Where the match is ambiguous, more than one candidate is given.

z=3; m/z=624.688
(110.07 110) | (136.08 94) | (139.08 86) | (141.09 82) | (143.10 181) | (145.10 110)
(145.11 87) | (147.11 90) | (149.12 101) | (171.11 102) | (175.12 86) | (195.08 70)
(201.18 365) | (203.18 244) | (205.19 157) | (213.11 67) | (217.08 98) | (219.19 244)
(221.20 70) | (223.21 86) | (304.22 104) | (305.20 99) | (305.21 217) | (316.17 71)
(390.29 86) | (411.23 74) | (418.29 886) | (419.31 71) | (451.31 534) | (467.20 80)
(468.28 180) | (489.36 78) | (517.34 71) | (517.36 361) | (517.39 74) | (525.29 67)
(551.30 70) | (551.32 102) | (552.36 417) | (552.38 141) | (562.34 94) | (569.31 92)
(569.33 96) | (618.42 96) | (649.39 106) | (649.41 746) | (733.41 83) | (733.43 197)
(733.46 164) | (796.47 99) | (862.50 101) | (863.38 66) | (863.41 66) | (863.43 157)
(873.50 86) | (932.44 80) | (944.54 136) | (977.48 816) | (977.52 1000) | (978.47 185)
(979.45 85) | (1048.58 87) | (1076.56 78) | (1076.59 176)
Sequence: [iTRAQ8plex]-LVTDEDVFPTK[iTRAQ8plex], very high, 99%
Molecular formula: C71[13C]14H138N18[15N]2O26
Intensity explained: 46%
Bond coverage: 10 of 10
From protein: MOB kinase activator 2 (MOB2, A0ABI7W6Y9)
Residues: 266-276
Ions assigned:
(110.07 110) [?] | (136.08 94) [?] | (139.08 86) [?] | (141.09 82) [?] | (143.10 181) [?] | (145.10 110) [?]
(145.11 87) [?] | (147.11 90) [?] | (149.12 101) [?] | (171.11 102) [?] | (175.12 86) [?] | (195.08 70) [?]
(201.18 365) [?] | (203.18 244) [?] | (205.19 157) [?] | (213.11 67) [?] | (217.08 98) [internal TD] | (219.19 244) [?]
(221.20 70) [?] | (223.21 86) [?] | (304.22 104) [?] | (305.20 99) [?] | (305.21 217) [tag ion] | (316.17 71) [?]
(390.29 86) [a1] | (411.23 74) [?] | (418.29 886) [b1] | (419.31 71) [?] | (451.31 534) [y1] | (467.20 80) [?]
(468.28 180) [?] | (489.36 78) [a2] | (517.34 71) [?] | (517.36 361) [b2] | (517.39 74) [?] | (525.29 67) [?]
(551.30 70) [?] | (551.32 102) [?] | (552.36 417) [y2] | (552.38 141) [?] | (562.34 94) [?] | (569.31 92) [?]
(569.33 96) [?] | (618.42 96) [b3] | (649.39 106) [?] | (649.41 746) [y3] | (733.41 83) [?] | (733.43 197) [b4]
(733.46 164) [?] | (796.47 99) [y4] | (862.50 101) [b5] | (863.38 66) [?] | (863.41 66) [?] | (863.43 157) [?]
(873.50 86) [?] | (932.44 80) [?] | (944.54 136) [?] | (977.48 816) [?] | (977.52 1000) [b6] | (978.47 185) [?]
(979.45 85) [?] | (1048.58 87) [a7] | (1076.56 78) [?] | (1076.59 176) [b7]

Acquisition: Taxonomy: Felis catus. Recorded for this sample: time: 7 days post-infection. enzyme=trypsin. The mass spectrometer used for acquisition was TripleTOF 5600.